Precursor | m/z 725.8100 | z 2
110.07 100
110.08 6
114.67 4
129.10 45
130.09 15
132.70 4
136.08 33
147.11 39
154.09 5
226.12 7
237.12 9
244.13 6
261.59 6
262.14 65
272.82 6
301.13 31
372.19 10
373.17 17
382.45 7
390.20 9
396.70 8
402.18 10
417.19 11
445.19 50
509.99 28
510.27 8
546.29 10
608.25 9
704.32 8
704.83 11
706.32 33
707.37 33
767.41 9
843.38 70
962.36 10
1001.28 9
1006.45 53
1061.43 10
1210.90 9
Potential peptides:
1. [Carbamyl]-TYHYHC[Carbamidomethyl]GVQDK - 90%
Modified residues: carbamylation on the N-terminus and carbamidomethylation on C6
Elemental formula: C62H87N19O20S
Precursor mass error: -2.8 ppm
Bonds covered: 8 of 10
Species: Homo sapiens
Neutral mass: 1449.605 Da
Annotated peaks:
- immonium H, 110.07
- y1-18, 129.10
- y1-17, 130.09
- immonium Y, 136.08
- y1, 147.11
- y2-18, 244.13
- y2, 262.14
- internal YH, 301.13
- y3-18, 372.19
- y3-17, 373.17
- y3, 390.20
- a3, 417.19
- b3, 445.19
- y5, 546.29
- b4, 608.25
- y6, 706.32
- y7, 843.38
- b7, 962.36
- y8, 1006.45
- b8, 1061.43

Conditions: The biological material was derived from Homo sapiens. Conditions of this sample: strain: HEK293T; material: cells; method: Q Exactive, data-dependent MS/MS. Digested with trypsin. Fragmentation used: HCD.